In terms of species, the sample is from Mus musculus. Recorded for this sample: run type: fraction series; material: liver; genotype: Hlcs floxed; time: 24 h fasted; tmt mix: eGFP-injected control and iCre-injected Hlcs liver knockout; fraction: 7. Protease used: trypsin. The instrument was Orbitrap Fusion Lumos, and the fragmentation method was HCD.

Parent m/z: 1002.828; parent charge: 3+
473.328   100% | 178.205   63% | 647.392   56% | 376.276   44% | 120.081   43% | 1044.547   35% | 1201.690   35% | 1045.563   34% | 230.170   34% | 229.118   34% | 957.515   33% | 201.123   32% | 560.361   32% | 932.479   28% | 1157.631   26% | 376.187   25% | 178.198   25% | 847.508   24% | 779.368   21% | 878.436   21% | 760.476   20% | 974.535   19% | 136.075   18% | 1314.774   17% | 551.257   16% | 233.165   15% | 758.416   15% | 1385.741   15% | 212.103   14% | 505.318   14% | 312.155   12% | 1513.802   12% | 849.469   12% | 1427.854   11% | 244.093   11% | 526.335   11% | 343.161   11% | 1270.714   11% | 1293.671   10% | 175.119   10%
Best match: DLFLQGAYDTISQNFGTC(+57.02)QSLSSPK(+229.16)
Estimated probability: 90%
Stretches of unproven order: D1-L2, L4-F15, G16-Q19
Ions assigned:
473.328,y2+
647.392,y4+
376.276,y1+
120.081,F immonium
230.170,whole tag
229.118,b2+
201.123,a2+
560.361,y3+
376.187,b3+
847.508,y6+
760.476,y5+
136.075,Y immonium
1293.671,y10+